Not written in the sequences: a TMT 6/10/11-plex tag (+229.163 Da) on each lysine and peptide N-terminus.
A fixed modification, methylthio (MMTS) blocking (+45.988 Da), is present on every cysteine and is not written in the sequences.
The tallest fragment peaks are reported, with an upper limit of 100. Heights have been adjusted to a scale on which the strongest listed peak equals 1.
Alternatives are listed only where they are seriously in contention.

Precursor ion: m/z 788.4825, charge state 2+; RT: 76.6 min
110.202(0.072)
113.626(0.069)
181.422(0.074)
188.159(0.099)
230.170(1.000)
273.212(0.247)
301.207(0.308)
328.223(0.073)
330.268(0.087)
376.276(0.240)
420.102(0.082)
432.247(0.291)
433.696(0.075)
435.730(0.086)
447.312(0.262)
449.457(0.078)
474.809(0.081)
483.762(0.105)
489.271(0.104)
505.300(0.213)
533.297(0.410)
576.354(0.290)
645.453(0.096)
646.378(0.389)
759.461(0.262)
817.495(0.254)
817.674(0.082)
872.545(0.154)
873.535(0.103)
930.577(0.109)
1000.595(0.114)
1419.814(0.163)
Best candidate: AMTILLQEAK
Probability: 0.99
Formula: C65[13C]8H128N14[15N]2O19S | Calculated monoisotopic mass: 1574.9471 Da | Bond coverage: 9 of 9 | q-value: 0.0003 | From protein: Double-stranded RNA-specific adenosine deaminase (ADAR, A0A5F9DS41) | Residues: 518-527 | Organism: Oryctolagus cuniculus | Measured neutral mass: 1574.950 Da | Order taken from the database: none
Assignments: intact tag at 230.170, a1 at 273.212, b1 at 301.207, internal-TIL at 328.223, y1 at 376.276, b2 at 432.247, y2 at 447.312, a3 at 505.300, b3 at 533.297, y3 at 576.354, b4 at 646.378, b5 at 759.461, y5 at 817.495, b6 at 872.545, y6 at 930.577, b7 at 1000.595

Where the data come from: The specimen is from Oryctolagus cuniculus. Sample conditions: strain: New Zealand White; material: left ventricular myocardium; tmt channels: daunorubicin-treated and saline control, 3 animals each. The proteins were cleaved with trypsin. The instrument was Q Exactive, and the fragmentation method was HCD.